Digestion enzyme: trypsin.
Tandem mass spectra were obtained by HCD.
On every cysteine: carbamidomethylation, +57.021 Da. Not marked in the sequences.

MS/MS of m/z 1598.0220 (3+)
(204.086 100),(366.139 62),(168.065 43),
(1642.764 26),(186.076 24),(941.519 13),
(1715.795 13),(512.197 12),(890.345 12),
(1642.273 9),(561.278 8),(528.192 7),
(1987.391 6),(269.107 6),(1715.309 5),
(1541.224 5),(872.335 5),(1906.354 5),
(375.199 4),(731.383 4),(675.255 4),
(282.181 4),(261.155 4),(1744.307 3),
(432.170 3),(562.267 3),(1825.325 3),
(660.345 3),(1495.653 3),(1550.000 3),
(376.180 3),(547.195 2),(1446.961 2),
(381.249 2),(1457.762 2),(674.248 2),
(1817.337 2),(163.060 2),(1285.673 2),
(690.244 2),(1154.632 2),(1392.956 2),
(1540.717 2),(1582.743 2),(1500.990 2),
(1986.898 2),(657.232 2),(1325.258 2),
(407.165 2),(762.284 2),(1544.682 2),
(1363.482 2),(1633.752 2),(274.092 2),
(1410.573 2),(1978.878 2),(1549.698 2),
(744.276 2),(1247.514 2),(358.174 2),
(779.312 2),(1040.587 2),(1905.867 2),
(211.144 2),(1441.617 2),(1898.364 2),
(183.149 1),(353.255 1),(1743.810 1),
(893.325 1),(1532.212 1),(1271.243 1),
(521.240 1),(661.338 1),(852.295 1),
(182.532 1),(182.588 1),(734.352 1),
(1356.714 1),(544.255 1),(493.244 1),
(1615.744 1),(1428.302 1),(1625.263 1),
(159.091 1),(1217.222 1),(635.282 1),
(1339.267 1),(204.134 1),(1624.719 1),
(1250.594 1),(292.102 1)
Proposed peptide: MHYDQSQPPYYNVTAMNVPIAVWNGGK carrying about 1712 Da of N-glycan of unsettled composition (high)
Precursor neutral mass: 4791.044 Da
Fragment assignments:
immonium W 159.091
oxonium HexNAc-2H2O 168.065
internal PI-CO 183.149
oxonium HexNAc-H2O 186.076
oxonium HexNAc 204.086
y2 204.134
internal PI 211.144
y3 261.155
b2 269.107
internal PIA 282.181
y4-NH3 358.174
oxonium HexHexNAc 366.139
y4 375.199
internal VPIA 381.249
b3 432.170
oxonium HexHexNAcFuc 512.197
internal PPYY 521.240
oxonium Hex2HexNAc 528.192
y5-NH3 544.255
b4 547.195
y5 561.278
internal PPYYN 635.282
y6 660.345
b5 675.255
y7 731.383
internal PPYYNV 734.352
b6-H2O 744.276
b6 762.284
b7-H2O 872.335
b7 890.345
y9 941.519
y10 1040.587
y11 1154.632
b10 1247.514
y12 1285.673
y13 1356.714
b11 1410.573
y14 1457.762
Y0^2+ 1540.717
Y0^2+ isotope 1541.224
Y1^2+ 1642.273
Y1^2+ isotope 1642.764
Y2^2+ 1743.810
Y2^2+ isotope 1744.307
Y4^2+ 1905.867
Y4^2+ isotope 1906.354